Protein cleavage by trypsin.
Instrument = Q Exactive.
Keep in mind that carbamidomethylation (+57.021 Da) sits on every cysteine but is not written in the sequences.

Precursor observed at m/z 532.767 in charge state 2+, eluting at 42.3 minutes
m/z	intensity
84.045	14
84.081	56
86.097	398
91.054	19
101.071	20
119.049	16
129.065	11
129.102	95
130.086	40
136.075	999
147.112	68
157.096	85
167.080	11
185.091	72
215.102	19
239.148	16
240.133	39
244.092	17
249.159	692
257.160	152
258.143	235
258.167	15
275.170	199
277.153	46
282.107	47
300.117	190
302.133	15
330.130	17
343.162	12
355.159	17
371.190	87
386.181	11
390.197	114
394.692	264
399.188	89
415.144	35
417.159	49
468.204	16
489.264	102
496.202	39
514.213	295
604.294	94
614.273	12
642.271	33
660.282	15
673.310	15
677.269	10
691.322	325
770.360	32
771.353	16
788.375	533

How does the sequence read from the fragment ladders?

The neutral mass of the precursor (m/z 532.767, 2+) is 1063.519 Da.

With water plus a proton (19.018) as the starting point, the y ladder from the C-terminus reads:
y1 147.112: +128.094 = K
y2 275.170: +128.058 = Q
y3 390.197: +115.027 = D
y4 489.264: +99.067 = V
y5 604.294: +115.030 = D
y6 691.322: +87.028 = S
y7 788.375: +97.053 = P
Beyond the last y ion, up to the whole peptide (MH+): 276.15 = a gap that may be L/I + Y (this step gives no order)

Partial sequence: <276.15>PSDVDQK.

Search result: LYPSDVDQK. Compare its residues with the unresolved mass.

- LY: calculated 276.147, observed 276.15
Its calculated mass is 1063.519 Da, and the precursor gives 1063.519.

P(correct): 99%
Interpreted peaks: 84.045 (Imm-Q-NH3); 84.081 (Imm-K-NH3); 86.097 (Imm-L/I); 101.071 (Imm-Q); 129.102 (y1-H2O); 130.086 (y1-NH3); 136.075 (Imm-Y); 147.112 (y1); 157.096 (int PS-CO); 167.080 (int PS-H2O); 185.091 (int PS); 215.102 (int DV); 244.092 (int DQ); 249.159 (a2); 257.160 (y2-H2O); 258.143 (y2-NH3); 275.170 (y2); 277.153 (b2); 282.107 (int PSD-H2O); 300.117 (int PSD); 302.133 (int SDV); 330.130 (int DVD); 343.162 (int VDQ); 386.181 (y7-NH3^2+); 390.197 (y3); 394.692 (y7^2+); 399.188 (int PSDV); 417.159 (int SDVD); 489.264 (y4); 514.213 (int PSDVD); 604.294 (y5); 642.271 (int PSDVDQ); 673.310 (y6-H2O); 691.322 (y6); 770.360 (y7-H2O); 771.353 (y7-NH3); 788.375 (y7)